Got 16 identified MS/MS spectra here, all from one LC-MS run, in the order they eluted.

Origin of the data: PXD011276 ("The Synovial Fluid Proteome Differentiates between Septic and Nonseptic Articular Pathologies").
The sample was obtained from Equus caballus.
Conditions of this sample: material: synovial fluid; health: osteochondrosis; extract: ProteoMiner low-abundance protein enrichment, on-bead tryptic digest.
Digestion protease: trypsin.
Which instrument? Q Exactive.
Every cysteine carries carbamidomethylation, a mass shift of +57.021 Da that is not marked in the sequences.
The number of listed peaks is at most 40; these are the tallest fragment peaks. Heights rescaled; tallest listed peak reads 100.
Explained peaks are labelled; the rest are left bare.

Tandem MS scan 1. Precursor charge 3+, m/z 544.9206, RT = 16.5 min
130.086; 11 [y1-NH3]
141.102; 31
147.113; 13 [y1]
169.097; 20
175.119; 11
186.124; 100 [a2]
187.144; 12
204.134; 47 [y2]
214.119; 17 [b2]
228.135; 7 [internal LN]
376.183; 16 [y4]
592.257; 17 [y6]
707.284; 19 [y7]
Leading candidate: NVLNNDQKDTDGDGK
Confidence: 90%
Precursor error: +0.8 ppm
Protein's organism: Equus caballus
Neutral mass: 1631.740 Da

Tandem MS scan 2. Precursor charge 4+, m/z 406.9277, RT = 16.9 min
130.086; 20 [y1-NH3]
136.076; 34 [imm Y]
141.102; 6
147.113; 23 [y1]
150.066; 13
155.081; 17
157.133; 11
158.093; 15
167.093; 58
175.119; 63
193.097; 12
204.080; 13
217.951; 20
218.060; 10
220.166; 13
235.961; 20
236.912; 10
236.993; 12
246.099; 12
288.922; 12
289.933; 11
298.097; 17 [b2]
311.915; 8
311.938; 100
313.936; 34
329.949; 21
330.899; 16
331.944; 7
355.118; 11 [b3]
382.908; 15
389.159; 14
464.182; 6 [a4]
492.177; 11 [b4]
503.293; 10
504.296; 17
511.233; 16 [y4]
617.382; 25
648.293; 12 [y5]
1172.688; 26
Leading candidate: HCGHPGYPAHGCFK
Confidence: 90%
Precursor error: -0.4 ppm
Protein's organism: Equus caballus
Neutral mass: 1623.682 Da

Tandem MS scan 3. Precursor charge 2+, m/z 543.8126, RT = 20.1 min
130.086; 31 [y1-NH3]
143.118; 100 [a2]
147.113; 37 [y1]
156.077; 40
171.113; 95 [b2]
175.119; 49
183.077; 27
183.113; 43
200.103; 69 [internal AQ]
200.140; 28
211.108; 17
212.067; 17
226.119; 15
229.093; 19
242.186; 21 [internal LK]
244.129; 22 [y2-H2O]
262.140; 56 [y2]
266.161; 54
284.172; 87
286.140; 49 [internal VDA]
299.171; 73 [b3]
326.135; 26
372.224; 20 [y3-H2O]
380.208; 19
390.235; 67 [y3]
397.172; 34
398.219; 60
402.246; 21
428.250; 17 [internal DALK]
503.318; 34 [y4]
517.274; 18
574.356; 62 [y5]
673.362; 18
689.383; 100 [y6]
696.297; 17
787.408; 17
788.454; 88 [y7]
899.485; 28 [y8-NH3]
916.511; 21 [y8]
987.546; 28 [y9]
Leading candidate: VAQVDALKDK
Confidence: 99%
Precursor error: +2.4 ppm
Protein's organism: Equus caballus
Neutral mass: 1085.611 Da

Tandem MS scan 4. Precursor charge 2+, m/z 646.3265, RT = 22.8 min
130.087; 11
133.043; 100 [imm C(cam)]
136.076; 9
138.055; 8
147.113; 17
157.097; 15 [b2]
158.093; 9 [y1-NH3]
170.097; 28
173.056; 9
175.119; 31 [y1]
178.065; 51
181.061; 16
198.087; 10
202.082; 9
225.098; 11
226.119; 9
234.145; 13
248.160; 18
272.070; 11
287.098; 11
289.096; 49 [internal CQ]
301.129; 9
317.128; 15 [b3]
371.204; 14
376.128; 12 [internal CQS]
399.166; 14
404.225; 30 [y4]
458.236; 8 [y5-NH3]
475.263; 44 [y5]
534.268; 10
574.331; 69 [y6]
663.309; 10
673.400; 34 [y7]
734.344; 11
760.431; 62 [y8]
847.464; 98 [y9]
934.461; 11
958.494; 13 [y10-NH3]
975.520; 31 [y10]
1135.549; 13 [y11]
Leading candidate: GVCQSSVVAGTAR
Confidence: 99%
Precursor error: +2.6 ppm
Protein's organism: Equus caballus
Neutral mass: 1290.638 Da

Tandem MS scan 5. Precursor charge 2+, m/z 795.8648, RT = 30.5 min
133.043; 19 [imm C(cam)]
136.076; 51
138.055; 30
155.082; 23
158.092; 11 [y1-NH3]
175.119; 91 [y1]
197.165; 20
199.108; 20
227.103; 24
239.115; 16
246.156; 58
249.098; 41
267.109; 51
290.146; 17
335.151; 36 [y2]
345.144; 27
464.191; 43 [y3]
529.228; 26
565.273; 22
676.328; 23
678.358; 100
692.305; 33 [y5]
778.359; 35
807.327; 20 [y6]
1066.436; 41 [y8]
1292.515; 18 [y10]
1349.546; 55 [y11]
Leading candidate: KIGPECVDIDECR
Confidence: 99%
Precursor error: -1.7 ppm
Protein's organism: Equus caballus
Neutral mass: 1589.715 Da

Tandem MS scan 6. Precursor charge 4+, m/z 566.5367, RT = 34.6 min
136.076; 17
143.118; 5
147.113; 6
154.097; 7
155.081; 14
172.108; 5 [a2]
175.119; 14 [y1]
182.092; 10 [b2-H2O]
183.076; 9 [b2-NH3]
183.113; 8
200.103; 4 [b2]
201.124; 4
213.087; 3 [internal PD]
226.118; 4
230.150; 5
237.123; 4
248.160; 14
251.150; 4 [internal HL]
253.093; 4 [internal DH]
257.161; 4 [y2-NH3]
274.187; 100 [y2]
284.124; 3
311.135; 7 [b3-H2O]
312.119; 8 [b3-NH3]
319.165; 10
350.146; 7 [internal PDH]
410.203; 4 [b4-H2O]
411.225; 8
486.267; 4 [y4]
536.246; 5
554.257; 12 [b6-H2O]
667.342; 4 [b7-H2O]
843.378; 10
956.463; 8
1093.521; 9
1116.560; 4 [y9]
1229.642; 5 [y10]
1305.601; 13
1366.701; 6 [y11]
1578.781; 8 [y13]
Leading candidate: QAEVSGIPDHLTNCVRPDVR
Confidence: 90%
Precursor error: +0.1 ppm
Protein's organism: Equus caballus
Neutral mass: 2262.118 Da

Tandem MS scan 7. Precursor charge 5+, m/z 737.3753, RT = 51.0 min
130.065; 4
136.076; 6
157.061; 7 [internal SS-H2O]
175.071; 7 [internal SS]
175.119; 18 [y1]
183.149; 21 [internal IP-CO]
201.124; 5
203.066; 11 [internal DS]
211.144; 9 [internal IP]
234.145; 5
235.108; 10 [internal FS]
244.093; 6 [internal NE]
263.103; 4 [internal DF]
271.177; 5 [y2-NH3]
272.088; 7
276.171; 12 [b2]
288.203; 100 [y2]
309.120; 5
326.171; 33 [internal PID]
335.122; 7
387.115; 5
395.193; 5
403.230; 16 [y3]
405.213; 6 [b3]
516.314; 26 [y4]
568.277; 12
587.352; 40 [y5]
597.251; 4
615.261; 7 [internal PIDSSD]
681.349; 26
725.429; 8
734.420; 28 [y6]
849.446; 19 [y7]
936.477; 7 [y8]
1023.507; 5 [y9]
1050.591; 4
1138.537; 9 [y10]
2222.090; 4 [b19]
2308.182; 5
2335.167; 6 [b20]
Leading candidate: FKETTRPFSNECLGTTRPVIPIDSSDFALDIR
Confidence: 90%
Precursor error: -1.6 ppm
Neutral mass: 3681.840 Da

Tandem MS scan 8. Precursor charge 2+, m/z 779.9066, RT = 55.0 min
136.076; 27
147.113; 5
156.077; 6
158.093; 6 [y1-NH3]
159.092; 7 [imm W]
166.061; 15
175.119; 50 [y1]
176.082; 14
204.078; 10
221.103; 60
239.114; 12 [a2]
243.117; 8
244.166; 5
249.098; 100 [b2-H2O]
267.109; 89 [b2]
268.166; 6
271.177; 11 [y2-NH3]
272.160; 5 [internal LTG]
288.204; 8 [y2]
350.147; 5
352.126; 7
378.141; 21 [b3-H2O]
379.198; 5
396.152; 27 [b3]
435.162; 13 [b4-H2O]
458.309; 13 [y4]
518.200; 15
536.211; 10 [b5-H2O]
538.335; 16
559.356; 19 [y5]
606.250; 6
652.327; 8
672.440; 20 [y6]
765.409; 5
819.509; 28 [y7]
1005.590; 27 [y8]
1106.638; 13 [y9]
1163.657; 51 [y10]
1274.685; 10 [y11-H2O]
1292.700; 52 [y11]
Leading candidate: EHEGTWFLTGILR
Confidence: 99%
Precursor error: +3.0 ppm
Protein's organism: Equus caballus
Neutral mass: 1557.799 Da

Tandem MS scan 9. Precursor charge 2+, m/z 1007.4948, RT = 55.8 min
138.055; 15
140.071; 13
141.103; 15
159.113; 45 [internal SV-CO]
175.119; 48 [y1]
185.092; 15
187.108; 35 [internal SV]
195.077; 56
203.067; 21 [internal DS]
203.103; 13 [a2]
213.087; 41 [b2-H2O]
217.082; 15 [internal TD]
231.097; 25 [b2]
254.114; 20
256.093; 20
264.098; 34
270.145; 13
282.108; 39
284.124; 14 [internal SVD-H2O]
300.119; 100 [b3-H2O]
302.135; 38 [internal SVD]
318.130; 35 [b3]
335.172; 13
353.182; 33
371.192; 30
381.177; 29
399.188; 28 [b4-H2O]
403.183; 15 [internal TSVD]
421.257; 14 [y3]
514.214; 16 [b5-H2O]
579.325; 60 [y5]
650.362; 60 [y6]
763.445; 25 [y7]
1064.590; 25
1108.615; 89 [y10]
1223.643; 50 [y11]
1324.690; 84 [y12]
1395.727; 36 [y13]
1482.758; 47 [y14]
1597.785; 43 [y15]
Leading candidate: ETSVDSATDTPFLAGTFVR
Confidence: 99%
Precursor error: +3.0 ppm
Protein's organism: Equus caballus
Neutral mass: 2012.975 Da

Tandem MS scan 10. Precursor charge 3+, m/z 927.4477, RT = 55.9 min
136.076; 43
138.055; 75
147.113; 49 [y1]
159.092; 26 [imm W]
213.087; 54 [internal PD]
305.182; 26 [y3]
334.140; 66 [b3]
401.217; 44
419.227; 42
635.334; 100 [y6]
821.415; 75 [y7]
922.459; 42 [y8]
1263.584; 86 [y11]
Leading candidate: EGFLLQGQGVITCNPDETWTQTSAK
Confidence: 90%
Precursor error: +3.2 ppm
Protein's organism: Equus caballus
Neutral mass: 2779.321 Da

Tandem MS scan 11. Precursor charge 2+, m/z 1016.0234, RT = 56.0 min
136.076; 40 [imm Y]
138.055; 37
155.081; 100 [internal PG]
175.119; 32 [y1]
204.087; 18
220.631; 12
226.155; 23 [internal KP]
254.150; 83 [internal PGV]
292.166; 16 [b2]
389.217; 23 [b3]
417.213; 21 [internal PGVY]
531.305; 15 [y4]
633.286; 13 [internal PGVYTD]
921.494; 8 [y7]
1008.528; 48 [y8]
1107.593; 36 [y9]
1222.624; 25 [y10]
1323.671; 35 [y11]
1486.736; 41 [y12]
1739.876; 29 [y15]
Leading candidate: YKPGVYTDVSNYLGWIR
Confidence: 99%
Precursor error: +3.0 ppm
Protein's organism: Equus caballus
Neutral mass: 2030.032 Da

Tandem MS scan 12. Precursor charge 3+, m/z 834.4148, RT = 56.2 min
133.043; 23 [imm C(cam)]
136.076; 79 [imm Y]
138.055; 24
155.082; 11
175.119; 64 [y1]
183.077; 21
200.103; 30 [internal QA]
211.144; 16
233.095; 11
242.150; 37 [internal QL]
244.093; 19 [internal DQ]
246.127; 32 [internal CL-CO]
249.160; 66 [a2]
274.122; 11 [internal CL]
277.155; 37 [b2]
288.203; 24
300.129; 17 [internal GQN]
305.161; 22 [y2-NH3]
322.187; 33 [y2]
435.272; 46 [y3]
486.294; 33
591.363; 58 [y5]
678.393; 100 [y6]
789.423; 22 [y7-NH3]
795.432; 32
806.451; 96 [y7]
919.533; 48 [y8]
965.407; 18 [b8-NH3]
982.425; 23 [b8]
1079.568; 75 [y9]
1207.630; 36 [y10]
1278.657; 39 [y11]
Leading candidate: YLGQNYDQLQAQCLQSGVLFR
Confidence: 99%
Precursor error: +2.3 ppm
Protein's organism: Equus caballus
Neutral mass: 2500.223 Da

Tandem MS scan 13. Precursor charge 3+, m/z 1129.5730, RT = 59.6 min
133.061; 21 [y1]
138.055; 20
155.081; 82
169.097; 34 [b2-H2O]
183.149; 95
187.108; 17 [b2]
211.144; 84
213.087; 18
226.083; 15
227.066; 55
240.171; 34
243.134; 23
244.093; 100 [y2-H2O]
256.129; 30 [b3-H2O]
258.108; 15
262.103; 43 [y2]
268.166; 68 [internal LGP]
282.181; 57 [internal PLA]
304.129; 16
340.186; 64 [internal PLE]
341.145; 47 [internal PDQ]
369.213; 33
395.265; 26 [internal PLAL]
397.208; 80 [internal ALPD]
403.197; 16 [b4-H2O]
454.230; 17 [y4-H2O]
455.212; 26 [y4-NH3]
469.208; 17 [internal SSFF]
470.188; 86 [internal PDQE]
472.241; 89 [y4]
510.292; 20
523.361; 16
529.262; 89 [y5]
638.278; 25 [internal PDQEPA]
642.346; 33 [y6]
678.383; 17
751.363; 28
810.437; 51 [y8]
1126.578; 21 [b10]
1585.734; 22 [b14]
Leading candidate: VSSFFSTLKEESQDKPLALPDQEPALGPLEN
Confidence: 90%
Precursor error: +1.3 ppm
Protein's organism: Equus caballus
Neutral mass: 3385.697 Da

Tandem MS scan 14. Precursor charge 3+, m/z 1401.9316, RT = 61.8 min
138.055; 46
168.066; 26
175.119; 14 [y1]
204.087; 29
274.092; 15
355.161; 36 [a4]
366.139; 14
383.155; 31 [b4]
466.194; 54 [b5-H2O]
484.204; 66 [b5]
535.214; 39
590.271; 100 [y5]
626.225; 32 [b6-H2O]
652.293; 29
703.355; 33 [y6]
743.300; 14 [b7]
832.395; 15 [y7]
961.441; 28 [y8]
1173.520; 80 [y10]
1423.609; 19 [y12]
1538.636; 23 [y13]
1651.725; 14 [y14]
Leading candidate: (pyro)-QGDVTCVCGVGWAGDGYICGKDVDIDSYPDEELPCSAR
Confidence: 90%
Precursor error: +3.0 ppm
Protein's organism: Equus caballus
Neutral mass: 4202.773 Da

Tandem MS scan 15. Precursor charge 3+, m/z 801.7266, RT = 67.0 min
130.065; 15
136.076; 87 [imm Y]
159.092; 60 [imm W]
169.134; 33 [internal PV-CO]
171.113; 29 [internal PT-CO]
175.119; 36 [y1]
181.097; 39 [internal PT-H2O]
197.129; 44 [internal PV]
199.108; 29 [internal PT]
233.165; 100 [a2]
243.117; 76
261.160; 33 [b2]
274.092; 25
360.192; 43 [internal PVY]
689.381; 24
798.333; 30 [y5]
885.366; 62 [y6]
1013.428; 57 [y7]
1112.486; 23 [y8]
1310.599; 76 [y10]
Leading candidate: FISWSPVYLPTVQSCWNYR
Confidence: 90%
Precursor error: +2.6 ppm
Protein's organism: Equus caballus
Neutral mass: 2402.158 Da

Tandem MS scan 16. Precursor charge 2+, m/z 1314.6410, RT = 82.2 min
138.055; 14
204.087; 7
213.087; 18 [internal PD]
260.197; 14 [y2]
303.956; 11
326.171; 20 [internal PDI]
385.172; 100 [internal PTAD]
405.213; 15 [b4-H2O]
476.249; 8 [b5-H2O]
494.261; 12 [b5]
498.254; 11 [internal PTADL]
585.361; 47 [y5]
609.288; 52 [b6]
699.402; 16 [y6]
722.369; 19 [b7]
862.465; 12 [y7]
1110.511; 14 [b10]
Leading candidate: (pyro)-QLPTADLMQEWGDAVQYNPDIIK
Confidence: 90%
Precursor error: +3.7 ppm
Protein's organism: Equus caballus
Neutral mass: 2627.267 Da